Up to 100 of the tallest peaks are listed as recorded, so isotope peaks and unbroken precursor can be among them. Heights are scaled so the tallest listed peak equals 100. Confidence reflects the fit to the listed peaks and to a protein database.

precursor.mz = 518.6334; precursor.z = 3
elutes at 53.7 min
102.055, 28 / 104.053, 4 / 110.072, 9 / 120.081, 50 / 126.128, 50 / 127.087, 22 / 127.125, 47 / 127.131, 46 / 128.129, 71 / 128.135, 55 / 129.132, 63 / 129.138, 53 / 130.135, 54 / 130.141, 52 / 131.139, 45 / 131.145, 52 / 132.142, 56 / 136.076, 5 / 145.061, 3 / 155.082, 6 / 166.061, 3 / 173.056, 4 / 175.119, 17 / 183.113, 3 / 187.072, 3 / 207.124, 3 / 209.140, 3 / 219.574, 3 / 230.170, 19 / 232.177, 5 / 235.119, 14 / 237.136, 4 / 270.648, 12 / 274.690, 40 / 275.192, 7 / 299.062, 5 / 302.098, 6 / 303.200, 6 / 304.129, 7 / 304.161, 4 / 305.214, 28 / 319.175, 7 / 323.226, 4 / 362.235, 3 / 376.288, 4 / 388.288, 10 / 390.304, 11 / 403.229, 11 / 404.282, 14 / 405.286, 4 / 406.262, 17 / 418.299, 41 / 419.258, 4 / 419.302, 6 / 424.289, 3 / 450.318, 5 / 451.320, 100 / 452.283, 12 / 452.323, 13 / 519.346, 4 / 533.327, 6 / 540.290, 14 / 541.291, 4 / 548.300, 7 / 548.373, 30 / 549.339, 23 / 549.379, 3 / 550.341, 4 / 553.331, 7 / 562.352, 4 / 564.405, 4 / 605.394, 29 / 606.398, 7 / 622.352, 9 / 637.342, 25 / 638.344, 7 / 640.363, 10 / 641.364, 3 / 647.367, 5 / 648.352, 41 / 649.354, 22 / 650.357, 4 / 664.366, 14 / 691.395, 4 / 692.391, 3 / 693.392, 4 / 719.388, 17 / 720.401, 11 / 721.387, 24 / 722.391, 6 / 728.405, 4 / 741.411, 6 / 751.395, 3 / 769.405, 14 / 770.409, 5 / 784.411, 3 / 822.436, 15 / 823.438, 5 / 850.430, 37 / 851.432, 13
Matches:
1) [TMTpro]-LMN[Deamidated]GEVGPK[TMTpro] (confidence 0.99)
Mods: a TMTpro tag on the N-terminus, deamidation on N3 and a TMTpro tag on K9
Calculated mass: 1552.8780 Da
Intensity explained: 67%
Bonds covered: 8 of 8
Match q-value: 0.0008
Precursor neutral mass: 1552.878 Da
Residues whose order the peaks leave open: none
Ion assignments:
| m/z | ion |
|---|---|
| 451.32 | y1 |
| 128.13 | tag reporter |
| 129.13 | tag reporter |
| 132.14 | tag reporter |
| 128.14 | tag reporter |
| 130.14 | tag reporter |
| 129.14 | tag reporter |
| 131.15 | tag reporter |
| 130.14 | tag reporter |
| 126.13 | tag reporter |
| 127.13 | tag reporter |
| 127.13 | tag reporter |
| 131.14 | tag reporter |
| 418.30 | b1 |
| 274.69 | y2++ |
| 850.43 | b5 |
| 548.37 | y2 |
| 605.39 | y3 |
| 305.21 | cleaved tag |
| 102.06 | immonium E |
| 721.39 | b4 |
| 549.34 | b2 |
| 822.44 | a5 |
| 664.37 | b3 |
| 452.32 | y1 iso1 |
| 851.43 | b5 iso1 |
| 390.30 | a1 |
| 275.19 | y2++ iso1 |
| 606.40 | y3 iso1 |
| 722.39 | b4 iso1 |
| 302.10 | internal N[Deamidated]GE |
| 303.20 | y3++ |
| 419.30 | b1 iso1 |
| 823.44 | a5 iso1 |
| 693.39 | a4 |
| 104.05 | immonium M |
| 550.34 | b2 iso1 |
| 549.38 | y2 iso1 |

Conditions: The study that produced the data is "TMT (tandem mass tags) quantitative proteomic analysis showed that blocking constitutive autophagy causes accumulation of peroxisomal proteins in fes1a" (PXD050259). organism=Arabidopsis thaliana. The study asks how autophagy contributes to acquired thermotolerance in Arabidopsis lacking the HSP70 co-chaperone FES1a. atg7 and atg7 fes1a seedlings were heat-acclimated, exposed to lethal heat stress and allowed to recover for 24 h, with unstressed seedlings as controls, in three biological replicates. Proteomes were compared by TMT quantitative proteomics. For digestion, trypsin was used. Which instrument and fragmentation? Q Exactive HF and HCD.